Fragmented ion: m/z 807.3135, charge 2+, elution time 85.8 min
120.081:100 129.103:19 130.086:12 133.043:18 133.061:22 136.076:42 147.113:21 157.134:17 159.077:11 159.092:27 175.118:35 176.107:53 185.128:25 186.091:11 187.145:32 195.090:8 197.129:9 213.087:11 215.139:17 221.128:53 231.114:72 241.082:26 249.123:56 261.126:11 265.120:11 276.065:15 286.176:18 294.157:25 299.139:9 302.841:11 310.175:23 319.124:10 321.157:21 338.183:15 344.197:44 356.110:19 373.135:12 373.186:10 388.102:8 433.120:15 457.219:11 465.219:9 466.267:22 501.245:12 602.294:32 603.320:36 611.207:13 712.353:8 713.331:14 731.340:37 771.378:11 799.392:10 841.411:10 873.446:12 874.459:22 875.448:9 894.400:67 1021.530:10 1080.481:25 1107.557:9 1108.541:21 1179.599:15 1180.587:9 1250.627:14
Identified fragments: y1 at 175.118; y2 at 338.183; y3 at 501.245; y4 at 602.294; y5 at 731.340; y6 at 894.400; y7 at 1080.481; y2-NH3 at 321.157; y5-H2O at 713.331; b2-H2O at 241.082; b3-H2O at 356.110; immonium C(cam) at 133.043; immonium Y at 136.076; immonium W at 159.092
Matches:
* EEDC[+57.0215]WYETYYR (confidence 0.99)
Modifications: carbamidomethylation on C4
Formula: C72H92N16O25S
Intensity explained: 28%
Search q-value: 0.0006
Precursor neutral mass: 1612.612 Da
Order not shown by the fragments: E1-C4

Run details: The study's record names Candida albicans and Proteus mirabilis HI4320. Experimental condition: strain: HI4320; medium: KBM cell culture medium; treatment: none (unconditioned medium); time: 5 h. Digestion enzyme: trypsin. These spectra were measured on Q Exactive HF.